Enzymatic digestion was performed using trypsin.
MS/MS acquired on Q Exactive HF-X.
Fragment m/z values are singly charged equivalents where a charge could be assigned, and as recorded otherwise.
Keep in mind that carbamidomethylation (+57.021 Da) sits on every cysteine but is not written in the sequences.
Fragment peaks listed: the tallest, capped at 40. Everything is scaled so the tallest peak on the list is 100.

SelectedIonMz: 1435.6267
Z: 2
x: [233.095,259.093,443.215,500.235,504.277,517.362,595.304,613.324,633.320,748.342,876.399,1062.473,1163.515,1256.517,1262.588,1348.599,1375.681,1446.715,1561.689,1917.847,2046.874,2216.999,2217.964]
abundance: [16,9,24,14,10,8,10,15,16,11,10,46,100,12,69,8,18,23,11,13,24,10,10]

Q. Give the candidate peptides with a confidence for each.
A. IAEEIGIEGS[Phospho]DDDALVTGEQDEELSR [firm, 99%]

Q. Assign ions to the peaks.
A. 259.093 = internal-EE; 443.215 = b4; 504.277 = y4; 595.304 = b6-H2O; 613.324 = b6; 633.320 = y5; 748.342 = y6; 876.399 = y7; 1062.473 = y9; 1163.515 = y10; 1262.588 = y11; 1375.681 = y12; 1446.715 = y13; 1917.847 = y18-H3PO4; 2046.874 = y19-H3PO4; 2216.999 = y21-H3PO4